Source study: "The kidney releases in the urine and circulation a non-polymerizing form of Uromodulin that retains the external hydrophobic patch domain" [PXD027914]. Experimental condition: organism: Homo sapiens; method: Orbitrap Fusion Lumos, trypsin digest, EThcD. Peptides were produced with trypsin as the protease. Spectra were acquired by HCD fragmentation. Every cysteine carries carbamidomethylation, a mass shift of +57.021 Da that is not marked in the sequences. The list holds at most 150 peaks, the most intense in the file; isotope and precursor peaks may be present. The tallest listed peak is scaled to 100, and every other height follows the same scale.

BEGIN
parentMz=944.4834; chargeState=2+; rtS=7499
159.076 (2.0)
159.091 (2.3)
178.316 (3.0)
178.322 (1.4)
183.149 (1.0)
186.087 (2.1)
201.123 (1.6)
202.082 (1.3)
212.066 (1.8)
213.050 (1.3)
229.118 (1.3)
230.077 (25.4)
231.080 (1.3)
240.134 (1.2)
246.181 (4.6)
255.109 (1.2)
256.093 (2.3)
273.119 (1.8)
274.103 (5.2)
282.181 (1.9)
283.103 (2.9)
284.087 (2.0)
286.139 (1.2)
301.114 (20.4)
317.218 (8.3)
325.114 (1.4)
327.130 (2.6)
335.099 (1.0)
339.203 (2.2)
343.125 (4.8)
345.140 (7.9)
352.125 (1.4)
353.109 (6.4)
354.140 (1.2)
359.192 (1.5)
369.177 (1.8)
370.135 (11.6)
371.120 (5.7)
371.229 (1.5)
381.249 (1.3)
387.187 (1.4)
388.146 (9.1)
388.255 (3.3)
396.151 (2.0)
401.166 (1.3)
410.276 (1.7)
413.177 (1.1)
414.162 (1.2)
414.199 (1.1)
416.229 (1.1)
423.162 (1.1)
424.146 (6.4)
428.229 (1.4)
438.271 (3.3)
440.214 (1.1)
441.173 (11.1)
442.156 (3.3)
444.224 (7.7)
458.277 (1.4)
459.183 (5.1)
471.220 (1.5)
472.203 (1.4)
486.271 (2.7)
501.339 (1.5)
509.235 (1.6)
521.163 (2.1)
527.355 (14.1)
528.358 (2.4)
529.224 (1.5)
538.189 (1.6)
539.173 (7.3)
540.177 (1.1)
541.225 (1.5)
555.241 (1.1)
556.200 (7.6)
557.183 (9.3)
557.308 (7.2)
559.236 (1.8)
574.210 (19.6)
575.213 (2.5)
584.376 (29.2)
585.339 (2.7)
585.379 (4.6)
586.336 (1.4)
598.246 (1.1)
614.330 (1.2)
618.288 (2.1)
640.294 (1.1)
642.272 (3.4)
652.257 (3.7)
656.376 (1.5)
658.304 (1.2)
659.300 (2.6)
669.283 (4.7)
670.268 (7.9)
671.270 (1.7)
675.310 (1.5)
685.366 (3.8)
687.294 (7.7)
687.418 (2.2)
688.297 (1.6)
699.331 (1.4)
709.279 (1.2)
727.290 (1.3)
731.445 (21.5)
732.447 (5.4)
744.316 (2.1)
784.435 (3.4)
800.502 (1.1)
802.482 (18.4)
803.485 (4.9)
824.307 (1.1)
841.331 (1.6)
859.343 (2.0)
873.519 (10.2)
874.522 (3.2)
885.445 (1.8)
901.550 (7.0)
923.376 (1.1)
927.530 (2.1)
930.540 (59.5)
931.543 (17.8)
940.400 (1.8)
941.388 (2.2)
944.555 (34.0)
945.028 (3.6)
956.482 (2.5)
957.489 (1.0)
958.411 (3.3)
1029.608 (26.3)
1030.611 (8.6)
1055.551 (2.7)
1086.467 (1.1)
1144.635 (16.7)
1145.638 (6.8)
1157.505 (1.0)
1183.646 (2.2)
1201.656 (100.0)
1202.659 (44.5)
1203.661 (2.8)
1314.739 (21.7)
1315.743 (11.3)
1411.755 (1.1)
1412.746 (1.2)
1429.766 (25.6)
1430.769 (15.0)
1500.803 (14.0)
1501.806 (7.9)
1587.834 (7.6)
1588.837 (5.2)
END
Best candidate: DNASADIGDVGAAFGPIAVK 90%
Calculated monoisotopic mass: 1886.9374 Da
Mass error: +7.9 ppm
Matched intensity: 79%
Bonds covered: 16 of 19
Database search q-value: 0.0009
Peak annotations:
| m/z | ion |
|---|---|
| 159.08 | AS internal |
| 186.09 | NA internal |
| 201.12 | DI-CO internal |
| 202.08 | a2 |
| 212.07 | b2-H2O |
| 213.05 | b2-NH3 |
| 229.12 | DI internal |
| 230.08 | b2 |
| 231.08 | b2 iso1 |
| 246.18 | y2 |
| 256.09 | SAD-H2O internal |
| 273.12 | a3 |
| 274.10 | SAD internal |
| 282.18 | PIA internal |
| 283.10 | b3-H2O |
| 284.09 | b3-NH3 |
| 286.14 | DIG internal |
| 301.11 | b3 |
| 317.22 | y3 |
| 339.20 | GPIA internal |
| 345.14 | ASAD internal |
| 370.14 | b4-H2O |
| 371.12 | b4-NH3 |
| 381.25 | PIAV internal |
| 387.19 | SADI internal |
| 388.15 | b4 |
| 401.17 | DIGD internal |
| 441.17 | b5-H2O |
| 442.16 | b5-NH3 |
| 459.18 | b5 |
| 527.36 | y5 |
| 528.36 | y5 iso1 |
| 556.20 | b6-H2O |
| 557.18 | b6-NH3 |
| 574.21 | b6 |
| 575.21 | b6 iso1 |
| 584.38 | y6 |
| 585.38 | y6 iso1 |
| 659.30 | a7 |
| 669.28 | b7-H2O |
| 670.27 | b7-NH3 |
| 671.27 | b7-NH3 iso1 |
| 687.29 | b7 |
| 688.30 | b7 iso1 |
| 727.29 | b8-NH3 |
| 731.45 | y7 |
| 732.45 | y7 iso1 |
| 744.32 | b8 |
| 802.48 | y8 |
| 803.49 | y8 iso1 |
| 841.33 | b9-H2O |
| 859.34 | b9 |
| 873.52 | y9 |
| 874.52 | y9 iso1 |
| 930.54 | y10 |
| 931.54 | y10 iso1 |
| 940.40 | b10-H2O |
| 941.39 | b10-NH3 |
| 958.41 | b10 |
| 1029.61 | y11 |
| 1030.61 | y11 iso1 |
| 1086.47 | b12 |
| 1144.64 | y12 |
| 1145.64 | y12 iso1 |
| 1157.51 | b13 |
| 1183.65 | y13-H2O |
| 1201.66 | y13 |
| 1202.66 | y13 iso1 |
| 1203.66 | y13 iso2 |
| 1314.74 | y14 |
| 1315.74 | y14 iso1 |
| 1411.76 | y15-H2O |
| 1412.75 | y15-NH3 |
| 1429.77 | y15 |
| 1430.77 | y15 iso1 |
| 1500.80 | y16 |
| 1501.81 | y16 iso1 |
| 1587.83 | y17 |
| 1588.84 | y17 iso1 |